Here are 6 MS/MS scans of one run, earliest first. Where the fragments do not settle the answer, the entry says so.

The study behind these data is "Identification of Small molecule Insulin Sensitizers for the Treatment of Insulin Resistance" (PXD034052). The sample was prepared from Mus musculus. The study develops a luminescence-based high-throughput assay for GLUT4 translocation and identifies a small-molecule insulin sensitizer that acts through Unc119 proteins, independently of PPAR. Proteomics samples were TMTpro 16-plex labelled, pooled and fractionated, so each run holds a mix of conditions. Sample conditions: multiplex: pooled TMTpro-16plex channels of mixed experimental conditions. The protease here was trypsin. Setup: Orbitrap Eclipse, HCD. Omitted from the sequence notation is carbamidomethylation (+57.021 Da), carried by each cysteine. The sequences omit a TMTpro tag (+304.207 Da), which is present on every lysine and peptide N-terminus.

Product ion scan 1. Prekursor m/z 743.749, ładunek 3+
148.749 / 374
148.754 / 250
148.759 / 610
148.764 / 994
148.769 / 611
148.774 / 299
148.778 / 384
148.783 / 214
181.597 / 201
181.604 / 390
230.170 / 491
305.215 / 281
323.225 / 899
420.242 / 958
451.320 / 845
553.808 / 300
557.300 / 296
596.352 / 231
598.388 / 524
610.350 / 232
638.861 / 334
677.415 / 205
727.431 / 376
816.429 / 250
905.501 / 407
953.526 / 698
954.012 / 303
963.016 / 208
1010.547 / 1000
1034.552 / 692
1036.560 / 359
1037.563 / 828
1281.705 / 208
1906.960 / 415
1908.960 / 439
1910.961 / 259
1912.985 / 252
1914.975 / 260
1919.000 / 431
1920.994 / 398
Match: NGDGKVTAEEFK + a sodium ion in place of a proton (+21.982 Da) (site open)
Conf.: 0.40
Runners-up: -
Peak assignments: 305.215 whole tag; 451.320 y1; 598.388 y2; 727.431 y3; 816.429 b10 2+; 1010.547 y6-H2O

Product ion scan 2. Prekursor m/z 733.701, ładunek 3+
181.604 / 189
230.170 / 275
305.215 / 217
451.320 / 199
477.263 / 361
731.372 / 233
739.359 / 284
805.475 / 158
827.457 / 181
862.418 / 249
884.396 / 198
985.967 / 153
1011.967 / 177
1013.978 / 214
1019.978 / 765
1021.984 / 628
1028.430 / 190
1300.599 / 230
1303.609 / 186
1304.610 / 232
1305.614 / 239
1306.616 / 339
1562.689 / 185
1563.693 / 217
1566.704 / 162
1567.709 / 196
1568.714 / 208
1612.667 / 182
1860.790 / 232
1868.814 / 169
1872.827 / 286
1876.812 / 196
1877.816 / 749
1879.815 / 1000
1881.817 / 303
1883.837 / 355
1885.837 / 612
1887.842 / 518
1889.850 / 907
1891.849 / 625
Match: GDFDENLNYPEQK and a sodium ion in place of a proton (+21.982 Da), position not fixed by the fragments
Conf.: 0.40
Runners-up: -
Peak assignments: 305.215 whole tag; 451.320 y1; 477.263 b2; 739.359 b4; 827.457 y4

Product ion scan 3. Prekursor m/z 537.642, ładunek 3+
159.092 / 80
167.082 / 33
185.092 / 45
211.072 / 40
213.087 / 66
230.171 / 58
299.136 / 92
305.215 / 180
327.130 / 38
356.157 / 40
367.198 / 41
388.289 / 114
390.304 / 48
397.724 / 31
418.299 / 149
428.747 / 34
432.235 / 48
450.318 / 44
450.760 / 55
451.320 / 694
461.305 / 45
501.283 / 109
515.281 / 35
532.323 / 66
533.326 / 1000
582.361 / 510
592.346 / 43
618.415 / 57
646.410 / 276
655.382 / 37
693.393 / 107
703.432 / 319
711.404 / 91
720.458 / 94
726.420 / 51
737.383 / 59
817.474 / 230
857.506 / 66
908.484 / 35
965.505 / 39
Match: LDIGNT[Dehydrated]EMK
Conf.: 0.90
Runners-up: -
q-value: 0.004
Peak assignments: 185.092 int. T[Dehydrated]E-CO; 213.087 int. T[Dehydrated]E; 305.215 whole tag; 327.130 int. NT[Dehydrated]E; 390.304 a1; 397.724 y4 2+; 418.299 b1; 451.320 y1; 533.326 b2; 582.361 y2; 618.415 a3; 646.410 b3; 693.393 y3-H2O; 703.432 b4; 711.404 y3; 817.474 b5; 908.484 y5; 965.505 y6

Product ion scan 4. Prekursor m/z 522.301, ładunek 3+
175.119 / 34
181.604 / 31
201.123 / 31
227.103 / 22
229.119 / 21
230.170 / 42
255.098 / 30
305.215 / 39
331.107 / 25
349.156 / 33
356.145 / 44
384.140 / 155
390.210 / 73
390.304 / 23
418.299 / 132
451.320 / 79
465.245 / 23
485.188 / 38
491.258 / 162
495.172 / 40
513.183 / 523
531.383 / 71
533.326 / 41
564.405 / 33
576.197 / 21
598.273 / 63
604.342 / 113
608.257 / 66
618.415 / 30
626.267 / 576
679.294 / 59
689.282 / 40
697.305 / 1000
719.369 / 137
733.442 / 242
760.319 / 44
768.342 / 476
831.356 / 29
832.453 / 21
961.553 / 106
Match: ILSDLDLTSQR
Conf.: 0.99
Runners-up: -
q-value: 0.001; Cleavage: one end was not made by the enzyme
Peak assignments: 175.119 y1; 305.215 whole tag; 390.210 y3; 390.304 a1; 418.299 b1; 491.258 y4; 531.383 b2; 604.342 y5; 618.415 b3; 719.369 y6; 733.442 b4; 832.453 y7; 961.553 b6

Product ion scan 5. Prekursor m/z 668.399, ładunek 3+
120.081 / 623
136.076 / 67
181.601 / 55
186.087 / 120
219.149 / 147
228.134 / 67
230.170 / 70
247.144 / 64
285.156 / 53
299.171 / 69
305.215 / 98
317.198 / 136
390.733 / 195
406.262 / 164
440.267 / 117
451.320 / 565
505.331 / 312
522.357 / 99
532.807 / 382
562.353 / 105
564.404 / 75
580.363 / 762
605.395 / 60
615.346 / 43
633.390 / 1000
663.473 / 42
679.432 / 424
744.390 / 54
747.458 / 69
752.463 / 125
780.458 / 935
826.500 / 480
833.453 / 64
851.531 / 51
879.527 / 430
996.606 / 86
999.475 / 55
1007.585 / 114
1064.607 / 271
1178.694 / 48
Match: TVQFVQGIFVEK
Conf.: 0.99
Runners-up: -
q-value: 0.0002; Cleavage: one end was not made by the enzyme
Peak assignments: 120.081 immonium F; 186.087 int. QG; 219.149 int. FV-CO; 228.134 int. VQ; 247.144 int. FV; 285.156 int. VQG; 299.171 int. QGI; 305.215 whole tag; 406.262 b1; 451.320 y1; 505.331 b2; 562.353 y2-H2O; 580.363 y2; 605.395 a3; 633.390 b3; 679.432 y3; 752.463 a4; 780.458 b4; 826.500 y4; 851.531 a5; 879.527 b5; 996.606 y6; 1007.585 b6; 1064.607 b7

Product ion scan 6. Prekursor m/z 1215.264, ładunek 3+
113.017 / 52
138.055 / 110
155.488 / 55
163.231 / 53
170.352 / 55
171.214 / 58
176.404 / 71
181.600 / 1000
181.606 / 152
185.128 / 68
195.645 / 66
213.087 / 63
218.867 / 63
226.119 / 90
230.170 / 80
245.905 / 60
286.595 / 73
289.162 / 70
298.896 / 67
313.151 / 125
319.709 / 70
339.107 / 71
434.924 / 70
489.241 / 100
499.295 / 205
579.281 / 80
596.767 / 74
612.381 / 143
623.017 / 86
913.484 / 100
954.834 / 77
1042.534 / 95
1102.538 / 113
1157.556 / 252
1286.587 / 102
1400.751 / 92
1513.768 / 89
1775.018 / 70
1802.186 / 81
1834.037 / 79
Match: GHLWDEDEPSPSQFEANLALLEEIEAENR via the M+1 peak
Conf.: 0.90
Runners-up: -
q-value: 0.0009
Peak assignments: 289.162 y2; 313.151 int. PSQ; 489.241 y4; 499.295 b2; 579.281 b7 2+; 612.381 b3; 913.484 b5; 1042.534 b6; 1102.538 y9; 1157.556 b7; 1286.587 b8